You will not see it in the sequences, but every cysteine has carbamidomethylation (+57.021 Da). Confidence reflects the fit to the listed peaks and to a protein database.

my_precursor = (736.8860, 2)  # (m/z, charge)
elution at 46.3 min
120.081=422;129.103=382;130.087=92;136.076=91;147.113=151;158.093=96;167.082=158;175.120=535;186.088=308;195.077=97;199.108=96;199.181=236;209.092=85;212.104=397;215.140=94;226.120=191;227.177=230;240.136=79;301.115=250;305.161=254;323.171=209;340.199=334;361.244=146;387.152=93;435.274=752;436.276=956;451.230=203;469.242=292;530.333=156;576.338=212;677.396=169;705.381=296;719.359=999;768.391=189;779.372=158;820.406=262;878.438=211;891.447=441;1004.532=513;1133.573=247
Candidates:
1. PNKELADESQTLK, probability 99%
Modifications: none | Calculated mass: 1471.7518 Da | Matched intensity: 40% | Cleavages seen: 9 of 12
Fragment ions:
120.081=422 n/a;129.103=382 y1-H2O+;130.087=92 y1-NH3+;136.076=91 n/a;147.113=151 y1+;158.093=96 n/a;167.082=158 n/a;175.120=535 n/a;186.088=308 n/a;195.077=97 b2-NH3+;199.108=96 n/a;199.181=236 n/a;209.092=85 n/a;212.104=397 b2+;215.140=94 n/a;226.120=191 n/a;227.177=230 n/a;240.136=79 n/a;301.115=250 n/a;305.161=254 n/a;323.171=209 b3-NH3+;340.199=334 b3+;361.244=146 y3+;387.152=93 n/a;435.274=752 n/a;436.276=956 n/a;451.230=203 b4-H2O+;469.242=292 b4+;530.333=156 n/a;576.338=212 y5+;677.396=169 n/a;705.381=296 y6+;719.359=999 n/a;768.391=189 b7+;779.372=158 n/a;820.406=262 y7+;878.438=211 n/a;891.447=441 y8+;1004.532=513 y9+;1133.573=247 y10+

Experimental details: Sampled organism(s): Homo sapiens. Fragment ions were generated by HCD.